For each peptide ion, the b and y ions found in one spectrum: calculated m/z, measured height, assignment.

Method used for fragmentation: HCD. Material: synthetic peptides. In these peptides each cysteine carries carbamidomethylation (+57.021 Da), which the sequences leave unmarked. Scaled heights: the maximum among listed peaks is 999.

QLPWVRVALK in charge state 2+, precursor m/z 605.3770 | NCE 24
147.113 96 = y1;
242.150 351 = b2;
260.197 63 = y2;
339.203 16 = b3;
484.806 991 = y8^2+;
532.324 57 = b9^2+;
541.348 22 = y9^2+;
586.404 19 = y5;
871.551 19 = y7;
950.557 67 = b8;
968.604 999 = y8;
1063.641 84 = b9

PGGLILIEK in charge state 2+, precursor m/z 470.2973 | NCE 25
147.113 393 = y1;
155.081 315 = b2;
212.103 151 = b3;
276.155 275 = y2;
325.187 299 = b4;
389.239 165 = y3;
438.271 353 = b5;
502.324 219 = y4;
551.355 278 = b6;
615.408 261 = y5;
664.439 143 = b7;
785.513 409 = y7;
793.482 95 = b8;
842.535 999 = y8

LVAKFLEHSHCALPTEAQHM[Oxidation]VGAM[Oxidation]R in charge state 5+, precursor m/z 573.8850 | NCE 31
175.119 117 = y1;
213.160 219 = b2;
284.197 43 = b3;
388.217 20 = b10^3+;
393.191 21 = y3;
417.191 105 = y7^2+;
441.561 451 = b11^3+;
450.213 171 = y4;
453.876 382 = y12^3+;
465.240 371 = b12^3+;
502.934 47 = b13^3+;
516.739 130 = y9^2+;
549.281 213 = y5;
581.261 194 = y10^2+;
581.822 165 = b10^2+;
631.784 235 = y11^2+;
661.837 356 = b11^2+;
680.311 999 = y12^2+;
696.317 98 = y6;
697.356 962 = b12^2+;
736.853 52 = y13^2+;
753.898 266 = b13^2+;
818.709 39 = y21^3+;
833.376 78 = y7

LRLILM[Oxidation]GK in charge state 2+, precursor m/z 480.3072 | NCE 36
147.113 335 = y1;
204.134 642 = y2;
248.684 9 = b4^2+;
270.192 202 = b2;
305.226 10 = b5^2+;
351.170 152 = y3;
378.744 9 = b6^2+;
383.277 168 = b3;
423.765 8 = y7^2+;
464.254 91 = y4;
496.361 709 = b4;
577.338 33 = y5;
609.445 999 = b5;
690.422 59 = y6;
756.480 121 = b6;
813.502 62 = b7

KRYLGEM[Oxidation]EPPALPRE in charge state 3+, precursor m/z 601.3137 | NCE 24
148.060 90 = y1;
341.698 77 = y6^2+;
374.211 19 = b6^2+;
390.224 999 = y7^2+;
401.214 75 = y3;
447.729 114 = b7^2+;
454.745 18 = y8^2+;
512.250 595 = b8^2+;
560.776 344 = b9^2+;
561.351 16 = b4;
585.336 57 = y5;
609.303 34 = b10^2+;
644.821 33 = b11^2+;
682.388 367 = y6;
701.363 53 = b12^2+;
747.415 43 = b6;
779.441 443 = y7;
837.419 18 = y14^2+;
894.450 21 = b7;
908.484 40 = y8;
1023.493 219 = b8

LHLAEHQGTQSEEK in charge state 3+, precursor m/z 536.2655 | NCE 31
147.113 199 = y1;
251.150 855 = b2;
276.155 173 = y2;
351.190 78 = b6^2+;
364.234 182 = b3;
415.219 125 = b7^2+;
443.730 64 = b8^2+;
453.712 69 = y8^2+;
492.230 133 = y4;
494.254 28 = b9^2+;
522.241 230 = y9^2+;
564.314 90 = b5;
586.763 93 = y10^2+;
620.289 62 = y5;
622.281 297 = y11^2+;
666.321 83 = b12^2+;
678.823 999 = y12^2+;
701.373 86 = b6;
721.336 59 = y6;
730.842 40 = b13^2+;
747.353 171 = y13^2+;
778.358 345 = y7;
906.416 113 = y8

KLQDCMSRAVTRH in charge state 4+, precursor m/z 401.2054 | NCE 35
156.077 999 = y1;
195.115 36 = y5^3+;
242.186 70 = b2;
243.140 16 = b4^2+;
312.178 23 = y2;
370.245 46 = b3;
413.226 99 = y3;
413.736 437 = y7^2+;
479.256 428 = y8^2+;
485.272 146 = b4;
512.294 36 = y4;
559.271 146 = y9^2+;
583.331 32 = y5;
595.294 27 = b10^2+;
616.785 67 = y10^2+;
645.302 19 = b5;
680.814 37 = y11^2+

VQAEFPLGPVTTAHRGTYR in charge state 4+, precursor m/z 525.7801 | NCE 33
175.119 47 = y1;
228.134 102 = b2;
299.171 40 = b3;
395.209 14 = y6^2+;
420.227 115 = y11^3+;
428.214 63 = b4;
430.728 37 = y7^2+;
439.230 55 = y3;
439.234 55 = y12^3+;
481.252 89 = y8^2+;
496.251 21 = y4;
509.279 81 = y14^3+;
531.776 463 = y9^2+;
575.282 306 = b5;
581.310 277 = y10^2+;
629.836 495 = y11^2+;
658.347 999 = y12^2+;
672.335 104 = b6;
714.889 209 = y13^2+;
763.415 217 = y14^2+;
785.419 11 = b7;
836.950 31 = y15^2+;
842.441 30 = b8

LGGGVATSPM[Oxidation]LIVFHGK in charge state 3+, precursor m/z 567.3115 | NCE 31
147.113 236 = y1;
171.113 395 = b2;
204.134 193 = y2;
228.134 271 = b3;
285.156 176 = b4;
341.193 238 = y3;
384.224 107 = b5;
488.262 213 = y4;
529.297 999 = y9^2+;
572.813 290 = y10^2+;
587.330 401 = y5;
623.337 102 = y11^2+;
643.341 184 = b8;
658.855 270 = y12^2+;
700.414 239 = y6;
765.411 135 = y15^2+;
793.922 318 = y16^2+;
813.498 166 = y7;
887.429 78 = b10;
1057.586 308 = y9;
1144.618 105 = y10;
1245.666 98 = y11;
1316.703 67 = y12

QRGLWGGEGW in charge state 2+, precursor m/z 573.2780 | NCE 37
205.097 987 = y1;
262.119 999 = y2;
285.167 149 = b2;
342.188 103 = b3;
349.690 21 = b6^2+;
378.201 32 = b7^2+;
391.161 22 = y3;
455.272 297 = b4;
471.233 37 = b9^2+;
505.204 22 = y5;
641.352 293 = b5;
698.373 236 = b6;
755.395 404 = b7;
884.437 621 = b8;
941.459 470 = b9;
1017.490 20 = y9

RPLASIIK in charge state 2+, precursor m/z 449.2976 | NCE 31
147.113 436 = y1;
260.197 192 = y2;
263.161 10 = b5^2+;
319.703 9 = b6^2+;
367.245 8 = b3;
371.247 20 = y7^2+;
438.282 36 = b4;
460.313 7 = y4;
525.314 365 = b5;
531.350 8 = y5;
638.398 999 = b6;
741.487 51 = y7;
751.482 363 = b7

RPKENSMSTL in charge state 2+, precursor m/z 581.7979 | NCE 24
233.150 450 = y2;
254.161 266 = b2;
320.182 177 = y3;
422.211 112 = b7^2+;
465.727 256 = b8^2+;
516.251 999 = b9^2+;
843.414 641 = b7;
909.435 145 = y8;
930.446 454 = b8

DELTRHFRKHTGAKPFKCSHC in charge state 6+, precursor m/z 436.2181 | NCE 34
179.048 999 = y1;
245.077 194 = b2;
282.089 36 = y4^2+;
312.467 185 = y7^3+;
316.107 221 = y2;
346.136 68 = y5^2+;
358.161 15 = b3;
395.216 14 = b9^3+;
397.851 27 = y10^3+;
403.139 155 = y3;
419.670 119 = y6^2+;
431.534 53 = y11^3+;
468.197 408 = y7^2+;
517.271 35 = b13^3+;
563.170 246 = y4;
592.320 22 = b9^2+;
596.273 51 = y10^2+;
646.797 20 = y11^2+;
691.265 109 = y5;
838.333 60 = y6;
935.386 51 = y7

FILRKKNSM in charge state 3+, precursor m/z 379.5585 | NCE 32
150.058 207 = y1;
237.090 165 = y2;
261.160 65 = b2;
329.724 13 = b5^2+;
351.133 27 = y3;
382.216 34 = y6^2+;
393.771 17 = b6^2+;
438.758 994 = y7^2+;
450.793 40 = b7^2+;
479.228 27 = y4;
494.309 16 = b8^2+;
495.300 999 = y8^2+;
530.345 14 = b4;
607.323 60 = y5;
658.440 34 = b5;
763.424 52 = y6;
786.535 27 = b6;
876.508 40 = y7